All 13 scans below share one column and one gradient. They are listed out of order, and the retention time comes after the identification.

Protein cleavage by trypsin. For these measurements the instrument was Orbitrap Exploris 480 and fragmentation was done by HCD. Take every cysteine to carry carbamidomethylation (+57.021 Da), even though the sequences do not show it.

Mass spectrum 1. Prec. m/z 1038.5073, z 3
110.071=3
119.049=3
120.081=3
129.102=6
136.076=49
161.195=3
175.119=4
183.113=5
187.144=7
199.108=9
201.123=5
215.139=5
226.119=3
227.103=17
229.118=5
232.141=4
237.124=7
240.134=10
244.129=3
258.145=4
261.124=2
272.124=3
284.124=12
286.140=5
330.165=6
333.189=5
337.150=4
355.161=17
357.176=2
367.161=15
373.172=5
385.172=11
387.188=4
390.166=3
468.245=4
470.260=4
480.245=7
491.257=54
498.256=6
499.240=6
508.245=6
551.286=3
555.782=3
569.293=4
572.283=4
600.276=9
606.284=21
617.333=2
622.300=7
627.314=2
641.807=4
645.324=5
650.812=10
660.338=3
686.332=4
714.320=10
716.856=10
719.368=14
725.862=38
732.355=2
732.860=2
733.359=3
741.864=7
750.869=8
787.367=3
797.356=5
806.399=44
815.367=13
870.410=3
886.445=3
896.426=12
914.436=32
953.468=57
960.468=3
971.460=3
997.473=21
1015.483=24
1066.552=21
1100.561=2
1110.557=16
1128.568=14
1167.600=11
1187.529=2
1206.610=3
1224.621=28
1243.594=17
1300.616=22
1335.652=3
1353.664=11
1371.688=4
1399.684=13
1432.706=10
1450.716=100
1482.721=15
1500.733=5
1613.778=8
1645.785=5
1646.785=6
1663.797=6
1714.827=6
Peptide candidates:
- IDYAHNTVTIDGVTYPEGTLFSIDGTTGR [99%]
Peak assignments:
ion	m/z
y1	175.119
y2	232.141
y3	333.189
y5	491.257
y6	606.284
y7	719.368
y8	806.399
y9	953.468
y10	1066.552
y11	1167.600
y12	1224.621
y13	1353.664
y14	1450.716
y14^2+	725.862
y15	1613.778
y16	1714.827
b2	229.118
b5	600.276
b6	714.320
b7	815.367
b8	914.436
b9	1015.483
b9^2+	508.245
b10	1128.568
b11	1243.594
b11^2+	622.300
b12	1300.616
b12^2+	650.812
b13	1399.684
b14	1500.733
b14^2+	750.869
b15	1663.797
y5-18^2+	237.124
y12-18	1206.610
y13-18	1335.652
y14-18	1432.706
y14-18^2+	716.856
b7-18	797.356
b8-18	896.426
b9-18	997.473
b9-18^2+	499.240
b10-18	1110.557
b10-18^2+	555.782
b12-18^2+	641.807
b14-18	1482.721
b14-18^2+	741.864
b15-18	1645.785
a2	201.123
a5	572.283
a7	787.367
a8	886.445
a13	1371.688
int. TI-28	187.144
int. PE-28	199.108
int. TI	215.139
int. PE	227.103
int. GVT-18	240.134
int. GVT	258.145
int. YP	261.124
int. DGV	272.124
int. PEG	284.124
int. IDG	286.140
int. TID	330.165
int. DGVT	373.172
int. PEGT	385.172
int. TIDG	387.188
int. YPE	390.166
int. PEGTL	498.256
int. PEGTLF	645.324
imm H	110.071
imm F	120.081
imm Y	136.076
b15-18 isotope	1646.785
RT (min): 69.3

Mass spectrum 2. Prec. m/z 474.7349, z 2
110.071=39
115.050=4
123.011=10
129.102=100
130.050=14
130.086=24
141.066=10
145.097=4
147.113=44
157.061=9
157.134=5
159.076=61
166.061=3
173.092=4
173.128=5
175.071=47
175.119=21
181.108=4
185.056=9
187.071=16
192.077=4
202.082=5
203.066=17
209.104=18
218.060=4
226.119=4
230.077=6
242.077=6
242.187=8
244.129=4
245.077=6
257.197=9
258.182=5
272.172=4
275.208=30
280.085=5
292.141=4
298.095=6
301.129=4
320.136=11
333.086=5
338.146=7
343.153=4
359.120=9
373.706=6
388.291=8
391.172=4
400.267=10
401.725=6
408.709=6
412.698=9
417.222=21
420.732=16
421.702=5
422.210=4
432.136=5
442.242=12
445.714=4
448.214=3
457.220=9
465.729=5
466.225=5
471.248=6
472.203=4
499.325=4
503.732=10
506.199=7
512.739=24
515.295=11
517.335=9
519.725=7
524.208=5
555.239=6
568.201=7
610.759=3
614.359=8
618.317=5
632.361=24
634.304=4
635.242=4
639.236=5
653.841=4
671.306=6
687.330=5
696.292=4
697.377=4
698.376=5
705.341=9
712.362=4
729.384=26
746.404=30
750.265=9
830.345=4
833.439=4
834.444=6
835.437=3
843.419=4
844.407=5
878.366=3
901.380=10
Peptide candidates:
- DSNDELKK [99%]
Peak assignments:
ion	m/z
y1	147.113
y2	275.208
y3	388.291
y4	517.335
y5	632.361
y6	746.404
y6^2+	373.706
y7	833.439
y7^2+	417.222
b2	203.066
b4	432.136
y1-18	129.102
y1-17	130.086
y2-18	257.197
y2-17	258.182
y4-18	499.325
y6-17	729.384
y7-17^2+	408.709
b2-18	185.056
a2	175.071
precursor-18^2+	465.729
precursor-17^2+	466.225
int. NDE	359.120
int. NDEL	472.203
RT (min): 27.6

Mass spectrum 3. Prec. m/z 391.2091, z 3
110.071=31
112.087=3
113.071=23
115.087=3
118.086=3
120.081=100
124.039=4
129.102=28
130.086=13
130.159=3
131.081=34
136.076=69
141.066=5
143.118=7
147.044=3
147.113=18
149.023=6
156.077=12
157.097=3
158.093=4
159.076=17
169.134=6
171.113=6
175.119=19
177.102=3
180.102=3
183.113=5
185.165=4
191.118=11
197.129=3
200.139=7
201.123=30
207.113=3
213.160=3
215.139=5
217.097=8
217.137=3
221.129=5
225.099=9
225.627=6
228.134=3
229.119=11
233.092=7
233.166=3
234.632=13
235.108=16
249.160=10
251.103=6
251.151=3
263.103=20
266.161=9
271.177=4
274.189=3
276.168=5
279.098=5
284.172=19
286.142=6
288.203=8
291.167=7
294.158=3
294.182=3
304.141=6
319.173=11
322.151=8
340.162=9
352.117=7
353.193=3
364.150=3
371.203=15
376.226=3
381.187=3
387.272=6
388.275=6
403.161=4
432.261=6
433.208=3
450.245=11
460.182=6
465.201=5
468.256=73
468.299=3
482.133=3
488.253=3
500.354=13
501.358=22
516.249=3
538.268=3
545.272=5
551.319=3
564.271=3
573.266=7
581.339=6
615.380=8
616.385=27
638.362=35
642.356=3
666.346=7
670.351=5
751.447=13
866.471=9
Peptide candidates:
- GTFDIGLPSHK [99%]
Peak assignments:
ion	m/z
y1	147.113
y2	284.172
y3	371.203
y4	468.256
y4^2+	234.632
y5	581.339
y6	638.362
y7	751.447
y7^2+	376.226
y8	866.471
b2	159.076
y1-18	129.102
y1-17	130.086
y2-18	266.161
y3-18	353.193
y3-18^2+	177.102
y4-18	450.245
y4-18^2+	225.627
b2-18	141.066
b4-18	403.161
b5-18	516.249
b6-18	573.266
a2	131.081
int. IG-28	143.118
int. IG	171.113
int. DI-28	201.123
int. SH	225.099
int. DI	229.119
int. FD-28	235.108
int. FD	263.103
int. DIG	286.142
int. PSH-18	304.141
int. PSH	322.151
int. TFD	364.150
int. FDIG	433.208
imm H	110.071
imm F	120.081
RT (min): 54.9

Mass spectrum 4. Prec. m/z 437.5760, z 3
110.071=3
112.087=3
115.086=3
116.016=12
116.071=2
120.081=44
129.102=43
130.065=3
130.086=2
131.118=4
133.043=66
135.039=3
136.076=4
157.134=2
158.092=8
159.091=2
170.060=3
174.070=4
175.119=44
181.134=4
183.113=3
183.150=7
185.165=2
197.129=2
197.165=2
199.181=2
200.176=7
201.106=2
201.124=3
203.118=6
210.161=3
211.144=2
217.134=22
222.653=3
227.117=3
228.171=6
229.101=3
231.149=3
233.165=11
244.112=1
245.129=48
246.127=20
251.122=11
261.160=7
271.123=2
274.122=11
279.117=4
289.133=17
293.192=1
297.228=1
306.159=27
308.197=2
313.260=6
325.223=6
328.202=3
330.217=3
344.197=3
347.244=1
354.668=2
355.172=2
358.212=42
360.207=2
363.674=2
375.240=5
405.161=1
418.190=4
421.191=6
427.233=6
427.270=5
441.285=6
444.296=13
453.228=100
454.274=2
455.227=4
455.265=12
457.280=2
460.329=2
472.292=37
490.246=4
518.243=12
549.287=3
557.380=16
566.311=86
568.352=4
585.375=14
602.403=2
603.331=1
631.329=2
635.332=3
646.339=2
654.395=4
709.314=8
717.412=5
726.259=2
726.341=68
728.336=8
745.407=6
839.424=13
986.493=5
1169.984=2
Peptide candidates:
- KVPFLCLFMR [99%]
Peak assignments:
ion	m/z
y1	175.119
y2	306.159
y3	453.228
y3^2+	227.117
y4	566.311
y5	726.341
y5^2+	363.674
y6	839.424
y7	986.493
b2	228.171
b3	325.223
b4	472.292
b5	585.375
b5^2+	293.192
b6	745.407
y1-17	158.092
y2-17	289.133
y4-17	549.287
y5-17	709.314
b2-18	210.161
b2-17	211.144
b3-17	308.197
b4-17	455.265
b5-17	568.352
a2	200.176
a3	297.228
a4	444.296
a5	557.380
a6	717.412
int. VP	197.129
int. PF-28	217.134
int. FL-28	233.165
int. PF	245.129
int. LC-28	246.127
int. FM-28	251.122
int. FL	261.160
int. LC	274.122
int. FM	279.117
int. VPF	344.197
int. PFL	358.212
int. FLC	421.191
int. VPFL	457.280
int. PFLC	518.243
int. PFLCL	631.329
imm R-17	112.087
imm F	120.081
imm C(cam)	133.043
RT (min): 71.4

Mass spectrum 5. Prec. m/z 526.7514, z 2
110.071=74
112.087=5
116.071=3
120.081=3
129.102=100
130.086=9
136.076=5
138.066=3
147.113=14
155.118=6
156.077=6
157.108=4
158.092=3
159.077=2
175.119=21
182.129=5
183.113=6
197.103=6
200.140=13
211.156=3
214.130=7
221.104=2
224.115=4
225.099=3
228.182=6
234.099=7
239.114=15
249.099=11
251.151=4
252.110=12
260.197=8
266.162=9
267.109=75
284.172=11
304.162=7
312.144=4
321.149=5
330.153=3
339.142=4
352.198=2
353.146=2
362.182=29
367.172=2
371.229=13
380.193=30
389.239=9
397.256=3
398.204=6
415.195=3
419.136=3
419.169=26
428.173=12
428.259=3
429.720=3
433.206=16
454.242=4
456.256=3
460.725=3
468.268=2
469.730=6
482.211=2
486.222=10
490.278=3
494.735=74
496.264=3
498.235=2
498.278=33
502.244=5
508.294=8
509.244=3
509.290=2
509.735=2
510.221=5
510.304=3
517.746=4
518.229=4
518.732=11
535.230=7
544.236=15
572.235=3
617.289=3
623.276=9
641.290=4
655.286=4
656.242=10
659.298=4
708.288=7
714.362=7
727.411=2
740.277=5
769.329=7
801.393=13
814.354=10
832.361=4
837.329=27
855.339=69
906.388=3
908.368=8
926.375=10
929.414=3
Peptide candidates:
- GGHSGMEIHK [99%]
Peak assignments:
ion	m/z
y1	147.113
y2	284.172
y3	397.256
y6	714.362
y7	801.393
y8^2+	469.730
y9^2+	498.235
b3	252.110
b4	339.142
b7	656.242
b8	769.329
b9	906.388
y1-18	129.102
y1-17	130.086
y2-18	266.162
y4-18	508.294
y8-18^2+	460.725
b3-18	234.099
a3	224.115
precursor-18^2+	517.746
imm H	110.071
RT (min): 29.3

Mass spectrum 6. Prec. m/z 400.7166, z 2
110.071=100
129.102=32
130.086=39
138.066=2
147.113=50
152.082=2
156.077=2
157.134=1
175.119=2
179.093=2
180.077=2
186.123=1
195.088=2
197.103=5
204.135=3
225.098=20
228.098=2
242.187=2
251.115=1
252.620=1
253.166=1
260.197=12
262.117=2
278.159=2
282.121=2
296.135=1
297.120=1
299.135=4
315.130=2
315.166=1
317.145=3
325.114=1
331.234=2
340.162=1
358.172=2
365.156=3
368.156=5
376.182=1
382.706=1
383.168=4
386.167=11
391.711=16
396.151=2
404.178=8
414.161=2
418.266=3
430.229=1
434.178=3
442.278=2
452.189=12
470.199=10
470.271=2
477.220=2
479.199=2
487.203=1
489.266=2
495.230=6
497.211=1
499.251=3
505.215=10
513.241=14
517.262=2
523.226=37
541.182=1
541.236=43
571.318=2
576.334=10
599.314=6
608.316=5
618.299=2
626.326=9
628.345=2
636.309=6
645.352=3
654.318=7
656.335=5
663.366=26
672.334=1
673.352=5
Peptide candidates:
- HSGTSAIK [99%]
Peak assignments:
ion	m/z
y1	147.113
y2	260.197
y3	331.234
y4	418.266
y6	576.334
y7	663.366
b2	225.098
b3	282.121
b4	383.168
b5	470.199
b6	541.236
b7	654.318
y1-18	129.102
y1-17	130.086
y2-18	242.187
y7-18	645.352
b4-18	365.156
b5-18	452.189
b6-18	523.226
b6-18^2+	262.117
b7-18	636.309
a2	197.103
a6	513.241
a7	626.326
precursor-18^2+	391.711
int. GTSA	317.145
imm H	110.071
RT (min): 25.9

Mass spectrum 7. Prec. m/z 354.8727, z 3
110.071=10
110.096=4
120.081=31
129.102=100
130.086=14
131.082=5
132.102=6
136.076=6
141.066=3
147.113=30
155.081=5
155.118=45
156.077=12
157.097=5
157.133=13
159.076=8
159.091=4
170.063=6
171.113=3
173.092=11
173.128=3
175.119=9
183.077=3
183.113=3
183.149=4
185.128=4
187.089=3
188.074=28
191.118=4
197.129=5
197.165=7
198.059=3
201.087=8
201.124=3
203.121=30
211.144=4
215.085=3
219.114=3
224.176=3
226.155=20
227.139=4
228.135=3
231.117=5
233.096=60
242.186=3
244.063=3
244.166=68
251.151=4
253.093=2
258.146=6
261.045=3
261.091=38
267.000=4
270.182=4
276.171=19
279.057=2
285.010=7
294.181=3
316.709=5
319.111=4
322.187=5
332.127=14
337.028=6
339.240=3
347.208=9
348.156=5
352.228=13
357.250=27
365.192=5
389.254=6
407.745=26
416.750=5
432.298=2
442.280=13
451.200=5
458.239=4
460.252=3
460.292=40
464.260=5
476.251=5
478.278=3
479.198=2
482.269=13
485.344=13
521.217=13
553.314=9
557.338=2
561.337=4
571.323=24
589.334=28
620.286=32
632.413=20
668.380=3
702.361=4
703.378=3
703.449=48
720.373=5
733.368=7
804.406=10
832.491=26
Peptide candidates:
- VMEAFKLPK [99%]
Peak assignments:
ion	m/z
y1	147.113
y2	244.166
y3	357.250
y4	485.344
y5	632.413
y5^2+	316.709
y6	703.449
y6^2+	352.228
y7	832.491
y7^2+	416.750
y8^2+	482.269
b2	231.117
y1-18	129.102
y1-17	130.086
y2-18	226.155
y2-17	227.139
y3-18	339.240
y7-18^2+	407.745
a2	203.121
int. MEA	332.127
int. AFK	347.208
int. EAF	348.156
int. FKL	389.254
int. AFKL	460.292
int. EAFK	476.251
int. MEAF	479.198
imm F	120.081
RT (min): 54.2

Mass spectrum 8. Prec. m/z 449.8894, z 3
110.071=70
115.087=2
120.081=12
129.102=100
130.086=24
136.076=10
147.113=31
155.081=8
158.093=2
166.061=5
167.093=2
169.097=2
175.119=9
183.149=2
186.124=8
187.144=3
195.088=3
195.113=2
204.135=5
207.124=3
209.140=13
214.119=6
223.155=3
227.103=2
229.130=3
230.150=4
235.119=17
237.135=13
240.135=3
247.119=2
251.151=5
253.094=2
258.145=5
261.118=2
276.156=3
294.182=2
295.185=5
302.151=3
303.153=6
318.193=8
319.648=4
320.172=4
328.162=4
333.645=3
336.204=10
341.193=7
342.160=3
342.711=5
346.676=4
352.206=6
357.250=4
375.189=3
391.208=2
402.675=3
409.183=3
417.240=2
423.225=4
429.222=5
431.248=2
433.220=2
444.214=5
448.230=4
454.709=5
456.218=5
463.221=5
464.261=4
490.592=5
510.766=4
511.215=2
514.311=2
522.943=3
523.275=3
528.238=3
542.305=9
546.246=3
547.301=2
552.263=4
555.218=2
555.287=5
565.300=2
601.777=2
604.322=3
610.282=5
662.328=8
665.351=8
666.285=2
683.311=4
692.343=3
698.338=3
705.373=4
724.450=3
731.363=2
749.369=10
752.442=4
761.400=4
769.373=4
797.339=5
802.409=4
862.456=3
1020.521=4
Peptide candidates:
- KDSNTHLEFEK [99%]
Peak assignments:
ion	m/z
y1	147.113
y2	276.156
y3	423.225
y4	552.263
y5	665.351
y6	802.409
y10^2+	610.282
b5	546.246
b6	683.311
b6^2+	342.160
b8^2+	463.221
y1-18	129.102
y1-17	130.086
y2-18	258.145
b2-17	227.103
b5-18	528.238
b6-17	666.285
b6-17^2+	333.645
b8-17^2+	454.709
precursor-17^3+	444.214
imm H	110.071
imm F	120.081
Likely also present: TKPHVNVGTIGHVDHGK/4 at m/z 449.74, with y2 204.135, b2 230.150, y3 341.193, y4 456.218, b4 464.261, y5 555.287, y6 692.343, y7 749.369, y8 862.456, y10 1020.521
RT (min): 38.2

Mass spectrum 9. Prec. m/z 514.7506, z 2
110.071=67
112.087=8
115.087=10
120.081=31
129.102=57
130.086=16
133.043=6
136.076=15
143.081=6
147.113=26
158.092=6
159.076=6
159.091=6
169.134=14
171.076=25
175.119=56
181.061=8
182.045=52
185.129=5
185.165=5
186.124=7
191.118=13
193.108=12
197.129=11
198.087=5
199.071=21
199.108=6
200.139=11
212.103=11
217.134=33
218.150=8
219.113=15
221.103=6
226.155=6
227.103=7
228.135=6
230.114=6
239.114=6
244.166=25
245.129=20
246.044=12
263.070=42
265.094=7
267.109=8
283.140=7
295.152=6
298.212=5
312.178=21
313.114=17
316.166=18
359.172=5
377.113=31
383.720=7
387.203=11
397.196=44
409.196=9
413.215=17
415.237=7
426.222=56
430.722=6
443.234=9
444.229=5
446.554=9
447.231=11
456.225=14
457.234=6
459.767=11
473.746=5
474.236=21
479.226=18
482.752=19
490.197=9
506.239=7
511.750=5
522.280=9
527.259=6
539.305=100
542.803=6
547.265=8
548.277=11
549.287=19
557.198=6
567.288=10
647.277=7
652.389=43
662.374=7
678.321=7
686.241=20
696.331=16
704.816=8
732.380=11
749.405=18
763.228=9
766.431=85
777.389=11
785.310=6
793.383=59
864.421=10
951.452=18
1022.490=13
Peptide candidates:
- DM(ox)NLLNHR [99%]
Peak assignments:
ion	m/z
y1	175.119
y2	312.178
y3	426.222
y4	539.305
y5	652.389
y6	766.431
y6^2+	383.720
y7^2+	457.234
b2	263.070
b3	377.113
b4	490.197
y1-17	158.092
y2-17	295.152
y3-17	409.196
y4-17	522.280
y6-17	749.405
b2-64	199.071
b3-64	313.114
precursor-64^2+	482.752
precursor-17^2+	506.239
imm H	110.071
imm R-17	112.087
RT (min): 40.2

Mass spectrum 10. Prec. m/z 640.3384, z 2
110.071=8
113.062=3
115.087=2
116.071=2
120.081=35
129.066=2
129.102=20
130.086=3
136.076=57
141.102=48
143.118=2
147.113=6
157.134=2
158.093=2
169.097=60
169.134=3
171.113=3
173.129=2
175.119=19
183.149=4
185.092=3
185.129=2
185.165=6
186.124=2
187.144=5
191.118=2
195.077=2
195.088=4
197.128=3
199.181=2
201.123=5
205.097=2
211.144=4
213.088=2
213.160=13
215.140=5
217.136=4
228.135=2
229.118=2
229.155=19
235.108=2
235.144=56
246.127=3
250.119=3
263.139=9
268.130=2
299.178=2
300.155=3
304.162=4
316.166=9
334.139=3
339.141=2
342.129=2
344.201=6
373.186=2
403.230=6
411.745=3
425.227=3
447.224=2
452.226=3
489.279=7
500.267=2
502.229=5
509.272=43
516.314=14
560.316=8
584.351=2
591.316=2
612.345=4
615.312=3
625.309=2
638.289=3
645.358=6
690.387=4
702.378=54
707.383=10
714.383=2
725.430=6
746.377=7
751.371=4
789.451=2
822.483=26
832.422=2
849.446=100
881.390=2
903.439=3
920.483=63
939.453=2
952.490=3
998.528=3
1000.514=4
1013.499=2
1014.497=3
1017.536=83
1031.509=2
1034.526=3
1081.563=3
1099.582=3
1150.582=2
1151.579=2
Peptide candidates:
- YVPAFGELVER [99%]
Peak assignments:
ion	m/z
y1	175.119
y2	304.162
y3	403.230
y4	516.314
y5	645.358
y6	702.378
y7	849.446
y7^2+	425.227
y8	920.483
y9	1017.536
y9^2+	509.272
b2	263.139
y1-17	158.093
y7-17	832.422
y9-17	1000.514
y9-18^2+	500.267
y10-17	1099.582
a2	235.144
int. PA-28	141.102
int. PA	169.097
int. VP-28	169.134
int. LV-28	185.165
int. VP	197.128
int. VE-28	201.123
int. FG	205.097
int. LV	213.160
int. VE	229.118
int. GEL	300.155
int. PAF	316.166
int. FGE	334.139
int. PAFG	373.186
int. FGEL	447.224
int. PAFGE	502.229
int. PAFGEL	615.312
imm F	120.081
imm Y	136.076
Likely also present: ETEMVVAEMLK/2 at m/z 640.32, with y1 147.113, y5 591.316, y6 690.387, y7 789.451, y10 1150.582
RT (min): 63.4

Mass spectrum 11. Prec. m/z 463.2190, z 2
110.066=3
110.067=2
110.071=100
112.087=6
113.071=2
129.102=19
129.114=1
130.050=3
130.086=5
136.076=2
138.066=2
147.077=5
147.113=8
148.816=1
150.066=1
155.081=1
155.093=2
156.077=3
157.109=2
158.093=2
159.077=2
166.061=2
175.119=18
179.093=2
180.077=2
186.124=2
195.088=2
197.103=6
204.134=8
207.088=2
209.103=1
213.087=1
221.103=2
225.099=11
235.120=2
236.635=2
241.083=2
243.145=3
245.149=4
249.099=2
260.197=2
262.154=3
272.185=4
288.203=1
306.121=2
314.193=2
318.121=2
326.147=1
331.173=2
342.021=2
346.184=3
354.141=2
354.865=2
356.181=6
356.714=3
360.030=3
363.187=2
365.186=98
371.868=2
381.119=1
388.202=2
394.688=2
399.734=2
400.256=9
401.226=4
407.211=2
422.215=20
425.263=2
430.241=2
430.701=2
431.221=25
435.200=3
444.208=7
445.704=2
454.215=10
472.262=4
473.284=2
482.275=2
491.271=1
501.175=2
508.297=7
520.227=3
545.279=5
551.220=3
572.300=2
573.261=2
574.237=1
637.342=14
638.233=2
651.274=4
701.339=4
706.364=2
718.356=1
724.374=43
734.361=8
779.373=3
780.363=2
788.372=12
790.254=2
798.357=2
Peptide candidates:
- HSEM(ox)HIR [99%]
Peak assignments:
ion	m/z
y1	175.119
y2	288.203
y3	425.263
y4	572.300
y5	701.339
y6	788.372
y6^2+	394.688
b2	225.099
b3	354.141
b4	501.175
b5	638.233
y1-18	157.109
y1-17	158.093
y4-64	508.297
y5-64	637.342
y6-64	724.374
b2-18	207.088
b5-64	574.237
a2	197.103
a3	326.147
precursor-64^2+	431.221
precursor-18^2+	454.215
imm H	110.071
imm R-17	112.087
imm R	129.114
RT (min): 25.1

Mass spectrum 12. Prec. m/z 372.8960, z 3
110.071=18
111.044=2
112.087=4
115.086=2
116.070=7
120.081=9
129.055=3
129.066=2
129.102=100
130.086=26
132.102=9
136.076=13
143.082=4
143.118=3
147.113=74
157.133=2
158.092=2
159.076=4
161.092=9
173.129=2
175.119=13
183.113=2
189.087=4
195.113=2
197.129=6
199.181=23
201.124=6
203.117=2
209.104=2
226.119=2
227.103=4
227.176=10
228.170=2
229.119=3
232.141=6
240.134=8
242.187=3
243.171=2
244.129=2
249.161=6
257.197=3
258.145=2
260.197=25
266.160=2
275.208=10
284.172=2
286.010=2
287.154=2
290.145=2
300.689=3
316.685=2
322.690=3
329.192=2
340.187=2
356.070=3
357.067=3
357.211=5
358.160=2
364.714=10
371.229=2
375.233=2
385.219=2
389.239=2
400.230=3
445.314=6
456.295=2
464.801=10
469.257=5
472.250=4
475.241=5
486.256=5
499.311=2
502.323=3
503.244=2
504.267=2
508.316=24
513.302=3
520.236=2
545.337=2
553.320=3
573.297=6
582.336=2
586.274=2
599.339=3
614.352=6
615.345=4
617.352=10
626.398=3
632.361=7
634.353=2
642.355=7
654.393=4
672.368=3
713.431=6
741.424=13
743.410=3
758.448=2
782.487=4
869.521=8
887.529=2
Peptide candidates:
- TSIRDVAVKK [99%]
Peak assignments:
ion	m/z
y1	147.113
y2	275.208
y4	445.314
y8^2+	464.801
y9^2+	508.316
b2	189.087
b5	573.297
b5^2+	287.154
b6	672.368
b7	743.410
y1-18	129.102
y1-17	130.086
y2-18	257.197
y9-18^2+	499.311
a2	161.092
int. IRD	385.219
int. SIRD	472.250
imm R-17	112.087
RT (min): 36.5

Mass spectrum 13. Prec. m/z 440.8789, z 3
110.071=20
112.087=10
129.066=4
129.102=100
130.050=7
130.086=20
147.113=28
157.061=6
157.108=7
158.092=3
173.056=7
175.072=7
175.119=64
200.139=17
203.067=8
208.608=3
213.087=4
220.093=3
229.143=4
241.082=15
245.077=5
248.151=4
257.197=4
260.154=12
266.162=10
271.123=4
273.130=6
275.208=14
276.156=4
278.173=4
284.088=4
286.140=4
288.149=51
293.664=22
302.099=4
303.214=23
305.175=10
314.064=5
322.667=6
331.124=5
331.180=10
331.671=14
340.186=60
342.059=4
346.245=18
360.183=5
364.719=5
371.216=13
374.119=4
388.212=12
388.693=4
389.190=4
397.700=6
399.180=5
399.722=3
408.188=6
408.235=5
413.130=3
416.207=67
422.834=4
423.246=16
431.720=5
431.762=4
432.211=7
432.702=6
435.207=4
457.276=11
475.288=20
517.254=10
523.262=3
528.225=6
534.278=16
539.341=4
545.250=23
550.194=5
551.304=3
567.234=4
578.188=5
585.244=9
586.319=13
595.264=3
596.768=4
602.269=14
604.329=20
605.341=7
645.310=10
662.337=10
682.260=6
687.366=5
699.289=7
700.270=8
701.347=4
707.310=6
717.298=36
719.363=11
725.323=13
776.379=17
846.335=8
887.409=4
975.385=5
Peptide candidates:
- RMQEGDEEAKK [99%]
Peak assignments:
ion	m/z
y1	147.113
y2	275.208
y3	346.245
y4	475.288
y5	604.329
y6	719.363
y6^2+	360.183
y7	776.379
y7^2+	388.693
b2	288.149
b3	416.207
b3^2+	208.608
b4	545.250
b4^2+	273.130
b5	602.269
b6	717.298
b7	846.335
b8	975.385
y1-18	129.102
y1-17	130.086
y2-18	257.197
y4-18	457.276
y4-18^2+	229.143
y5-18	586.319
y5-18^2+	293.664
y6-18	701.347
y8-18	887.409
b2-17	271.123
b3-17	399.180
b4-17	528.225
b5-17	585.244
b6-18	699.289
b6-17	700.270
a2	260.154
a3	388.212
a4	517.254
precursor-17^3+	435.207
int. GD	173.056
int. AK	200.139
int. DE	245.077
int. EGD-18	284.088
int. EGD	302.099
int. DEE	374.119
imm R-17	112.087
RT (min): 25.8